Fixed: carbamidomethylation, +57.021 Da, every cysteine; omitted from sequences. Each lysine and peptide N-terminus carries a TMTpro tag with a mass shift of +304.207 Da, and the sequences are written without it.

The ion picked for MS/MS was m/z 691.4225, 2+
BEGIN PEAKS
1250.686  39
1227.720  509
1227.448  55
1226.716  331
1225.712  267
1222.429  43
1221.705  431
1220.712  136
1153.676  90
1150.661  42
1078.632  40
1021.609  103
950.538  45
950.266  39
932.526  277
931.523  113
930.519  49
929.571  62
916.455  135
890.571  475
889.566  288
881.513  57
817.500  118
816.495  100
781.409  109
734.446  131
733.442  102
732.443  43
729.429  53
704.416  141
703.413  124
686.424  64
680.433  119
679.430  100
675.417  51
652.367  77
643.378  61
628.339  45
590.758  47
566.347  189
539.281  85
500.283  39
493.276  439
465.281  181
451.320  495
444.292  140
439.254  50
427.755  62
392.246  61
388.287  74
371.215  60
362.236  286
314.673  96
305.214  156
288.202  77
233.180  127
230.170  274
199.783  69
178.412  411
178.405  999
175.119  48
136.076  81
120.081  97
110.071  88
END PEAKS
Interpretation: GMPLLDK
Match confidence: 0.95
Calculated monoisotopic mass: 1380.8296 Da; Precursor error: +0.6 ppm; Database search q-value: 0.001; Protein: Conserved oligomeric Golgi complex subunit 2 (COG2, Q14746); Location: 189-195; Observed mass: 1380.830 Da; Order not fixed by the main ion series: P3-L4
Fragment assignments:
tag ion: 305.214
b1: 362.236
internal-PLLD: 439.254
y1: 451.320
a2: 465.281
b2: 493.276
y2: 566.347
a4: 675.417
y3: 679.430
b4: 703.413
b5: 816.495
y5: 889.566
b6: 931.523

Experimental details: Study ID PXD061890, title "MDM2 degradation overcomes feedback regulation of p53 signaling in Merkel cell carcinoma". The sample is from Homo sapiens. The protease used was trypsin. Instrument used: Orbitrap Fusion Lumos. Fragmentation used: HCD.